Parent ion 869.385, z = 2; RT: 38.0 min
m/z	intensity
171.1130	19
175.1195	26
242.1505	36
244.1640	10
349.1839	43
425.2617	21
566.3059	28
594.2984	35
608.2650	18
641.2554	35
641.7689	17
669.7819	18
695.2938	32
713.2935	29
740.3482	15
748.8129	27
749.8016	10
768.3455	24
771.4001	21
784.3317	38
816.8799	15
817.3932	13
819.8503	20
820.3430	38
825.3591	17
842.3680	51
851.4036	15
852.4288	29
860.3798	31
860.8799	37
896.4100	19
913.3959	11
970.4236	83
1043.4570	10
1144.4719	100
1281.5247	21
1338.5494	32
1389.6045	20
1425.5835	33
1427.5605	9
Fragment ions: 171.11 b2, 175.12 y1, 242.15 b3, 349.18 y3, 566.31 a7, 594.30 b7, 608.27 y6, 669.78 y13^2, 695.29 y7, 713.29 y14^2, 740.35 a8, 748.81 y15^2, 768.35 b8, 784.33 y16^2, 819.85 y17^2, 825.36 b9, 842.37 y8, 860.38 prec-H2O^2, 860.88 prec-NH3^2, 896.41 b10, 913.40 y9, 970.42 y10, 1144.47 y11, 1281.52 y12, 1338.55 y13, 1389.60 b15, 1425.58 y14
First choice: VAAASGHC[+71.0371]GAFSGSDSSR
Match confidence: highly likely
Theoretical neutral mass: 1736.7536 Da
Intensity explained: 78%
Cleavages seen: 14 of 17
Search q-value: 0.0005

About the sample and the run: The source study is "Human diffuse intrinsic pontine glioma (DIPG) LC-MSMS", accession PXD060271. The sample originates from Homo sapiens. Recorded for this sample: material: cells; extract: anti-Flag immunoprecipitation. Cleaved with trypsin. The mass spectrometer used was Q Exactive HF, with HCD as the fragmentation method.